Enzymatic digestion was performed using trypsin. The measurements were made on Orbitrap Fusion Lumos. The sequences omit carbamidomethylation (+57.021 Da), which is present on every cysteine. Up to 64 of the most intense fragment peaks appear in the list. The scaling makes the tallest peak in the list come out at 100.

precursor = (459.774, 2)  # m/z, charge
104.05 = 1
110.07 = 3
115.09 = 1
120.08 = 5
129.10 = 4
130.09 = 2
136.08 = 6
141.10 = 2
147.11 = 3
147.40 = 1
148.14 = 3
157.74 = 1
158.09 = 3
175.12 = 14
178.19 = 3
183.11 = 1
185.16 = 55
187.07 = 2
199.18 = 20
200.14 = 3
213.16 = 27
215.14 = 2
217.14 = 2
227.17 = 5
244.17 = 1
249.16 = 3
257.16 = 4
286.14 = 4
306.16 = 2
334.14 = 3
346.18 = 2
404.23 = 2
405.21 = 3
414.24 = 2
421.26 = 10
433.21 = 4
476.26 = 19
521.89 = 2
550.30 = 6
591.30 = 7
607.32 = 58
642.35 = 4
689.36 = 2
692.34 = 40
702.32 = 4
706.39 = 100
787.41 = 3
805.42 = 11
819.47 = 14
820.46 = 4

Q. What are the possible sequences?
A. VLVGEFVR (prob. 99%)

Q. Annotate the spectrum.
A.
imm. F	120.08
y1-NH3	158.09
y1	175.12
a2	185.16
internal GE	187.07
b2	213.16
y2-NH3	257.16
internal VGE	286.14
internal GEF	334.14
y3-NH3	404.23
y3	421.26
y4	550.30
y5	607.32
y6-NH3	689.36
y6	706.39
y7	819.47

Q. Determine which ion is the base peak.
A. Ion: y6. m/z: 706.39. Corresponds to the last 6 residues (VGEFVR), charge 1+.

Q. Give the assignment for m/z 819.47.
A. You are looking at y7 at m/z 819.47, which corresponds to the last 7 residues (LVGEFVR), charge 1+.

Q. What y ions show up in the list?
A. y1, y3, y4, y5, y6 and y7.